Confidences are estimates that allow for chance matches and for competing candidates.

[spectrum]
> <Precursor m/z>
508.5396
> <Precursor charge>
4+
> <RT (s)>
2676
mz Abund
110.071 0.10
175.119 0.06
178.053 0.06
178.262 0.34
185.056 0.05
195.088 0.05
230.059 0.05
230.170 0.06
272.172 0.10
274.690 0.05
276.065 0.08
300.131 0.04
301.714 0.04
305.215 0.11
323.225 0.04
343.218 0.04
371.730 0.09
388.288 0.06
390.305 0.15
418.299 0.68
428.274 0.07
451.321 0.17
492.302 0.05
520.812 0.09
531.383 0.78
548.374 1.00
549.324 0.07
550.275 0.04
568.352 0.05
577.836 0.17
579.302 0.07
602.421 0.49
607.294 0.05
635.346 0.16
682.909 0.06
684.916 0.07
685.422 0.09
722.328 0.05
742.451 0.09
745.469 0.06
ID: [TMTpro]-IIAC[Carbamidomethyl]DGGGGALGHPK[TMTpro]
Posterior probability: 99%
Modified residues: a TMTpro tag on the N-terminus, carbamidomethylation on C4 and a TMTpro tag on K15
Molecular formula: C76[13C]14H149N21[15N]4O25S
Calculated mass: 2030.1228 Da
Explained intensity: 76%
Peak labels: Imm-H = 110.071, internal-GH = 195.088, y2^2+ = 274.690, internal-C[Carbamidomethyl]D = 276.065, tag ion = 305.215, y3^2+ = 343.218, y4^2+ = 371.730, a1 = 390.305, b1 = 418.299, y5^2+ = 428.274, y1 = 451.321, y7^2+ = 492.302, y8^2+ = 520.812, b2 = 531.383, y2 = 548.374, y9^2+ = 549.324, y10^2+ = 577.836, b3 = 602.421, y11^2+ = 635.346, y4 = 742.451

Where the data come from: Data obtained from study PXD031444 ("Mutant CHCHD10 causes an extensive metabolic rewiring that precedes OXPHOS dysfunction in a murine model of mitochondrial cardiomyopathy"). Species sampled: Mus musculus. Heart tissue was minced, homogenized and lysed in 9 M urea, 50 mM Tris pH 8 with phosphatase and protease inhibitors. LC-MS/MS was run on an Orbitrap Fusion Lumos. Proteins were digested with trypsin. MS instrument: Orbitrap Fusion Lumos | fragmentation: HCD.